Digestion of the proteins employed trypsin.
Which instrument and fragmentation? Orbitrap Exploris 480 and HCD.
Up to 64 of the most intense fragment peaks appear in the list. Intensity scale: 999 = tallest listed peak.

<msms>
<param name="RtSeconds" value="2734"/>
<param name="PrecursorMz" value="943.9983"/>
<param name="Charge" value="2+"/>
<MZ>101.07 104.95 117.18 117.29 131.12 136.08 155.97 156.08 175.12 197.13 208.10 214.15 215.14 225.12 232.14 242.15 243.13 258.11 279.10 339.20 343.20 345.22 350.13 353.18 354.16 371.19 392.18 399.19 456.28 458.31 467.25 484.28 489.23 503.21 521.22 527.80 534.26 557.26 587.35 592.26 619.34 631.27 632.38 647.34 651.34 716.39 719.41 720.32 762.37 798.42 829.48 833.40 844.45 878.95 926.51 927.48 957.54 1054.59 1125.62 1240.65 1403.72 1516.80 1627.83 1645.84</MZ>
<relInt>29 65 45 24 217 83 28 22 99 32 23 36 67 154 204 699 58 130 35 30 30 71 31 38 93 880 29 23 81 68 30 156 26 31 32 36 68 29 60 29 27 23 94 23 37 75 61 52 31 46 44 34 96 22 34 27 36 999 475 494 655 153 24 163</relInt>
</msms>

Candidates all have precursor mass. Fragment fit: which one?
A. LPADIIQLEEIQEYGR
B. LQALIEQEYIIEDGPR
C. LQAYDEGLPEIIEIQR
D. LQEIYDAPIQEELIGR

It is D, LQEIYDAPIQEELIGR.

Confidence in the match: 99%
Assigned peaks: {"imm. Q": 101.07, "imm. Y": 136.08, "y1": 175.12, "a2": 214.15, "int EI-28": 215.14, "b2-17": 225.12, "y2": 232.14, "b2": 242.15, "int EI": 243.13, "int QE": 258.11, "int YD": 279.10, "int PIQ": 339.20, "a3": 343.20, "y3": 345.22, "int YDA": 350.13, "b3-18": 353.18, "b3-17": 354.16, "b3": 371.19, "int IYD": 392.18, "a4": 456.28, "y4": 458.31, "b4-17": 467.25, "b4": 484.28, "int EIYD": 521.22, "y9^2": 527.80, "int QEIY": 534.26, "y5": 587.35, "a5": 619.34, "b5": 647.34, "y6": 716.39, "b6": 762.37, "b7": 833.40, "y7": 844.45, "y8": 957.54, "y9": 1054.59, "y10": 1125.62, "y11": 1240.65, "y12": 1403.72, "y13": 1516.80, "y14-18": 1627.83, "y14": 1645.84}